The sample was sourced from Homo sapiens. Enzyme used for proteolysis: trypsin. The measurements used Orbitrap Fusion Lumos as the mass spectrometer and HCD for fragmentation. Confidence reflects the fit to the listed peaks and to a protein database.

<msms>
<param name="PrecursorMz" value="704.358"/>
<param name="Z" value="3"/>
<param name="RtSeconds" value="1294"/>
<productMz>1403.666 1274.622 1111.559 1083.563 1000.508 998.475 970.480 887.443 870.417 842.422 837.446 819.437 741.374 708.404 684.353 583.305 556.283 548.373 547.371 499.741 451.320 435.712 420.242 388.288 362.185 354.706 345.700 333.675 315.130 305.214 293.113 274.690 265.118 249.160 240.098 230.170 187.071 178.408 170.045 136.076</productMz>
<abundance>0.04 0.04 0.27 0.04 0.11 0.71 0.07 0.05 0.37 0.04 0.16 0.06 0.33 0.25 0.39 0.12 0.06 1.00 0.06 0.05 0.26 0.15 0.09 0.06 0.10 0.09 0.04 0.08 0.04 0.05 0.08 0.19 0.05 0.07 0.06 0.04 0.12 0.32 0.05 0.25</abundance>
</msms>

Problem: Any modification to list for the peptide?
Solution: Yes, namely a TMTpro tag on the N-terminus, carbamidomethylation on C10 and a TMTpro tag on K12.

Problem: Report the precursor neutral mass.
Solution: M = (m/z − 1.00728) × 3 = 2110.052 Da.

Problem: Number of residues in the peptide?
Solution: 12 residues in total.

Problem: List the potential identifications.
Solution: [+304.2071]-DYTGEQLYEC[+57.0215]PK[+304.2071] 99%

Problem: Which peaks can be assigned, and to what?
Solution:
136.076 → imm. Y
187.071 → int GE
265.118 → int YT
274.690 → y2++
293.113 → int YE
305.214 → tag ion
315.130 → int GEQ
354.706 → y3++
420.242 → b1
451.320 → y1
548.373 → y2
583.305 → b2
684.353 → b3
708.404 → y3
741.374 → b4
819.437 → y4-H2O
837.446 → y4
842.422 → a5
870.417 → b5
970.480 → a6
998.475 → b6
1000.508 → y5
1083.563 → a7
1111.559 → b7
1274.622 → b8
1403.666 → b9

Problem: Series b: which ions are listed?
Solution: b1, b2, b3, b4, b5, b6, b7, b8 and b9.

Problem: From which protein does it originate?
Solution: Paternally-expressed gene 3 protein (PEG3, Q9GZU2), residues 1156 to 1167.

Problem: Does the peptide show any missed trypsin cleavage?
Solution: Zero.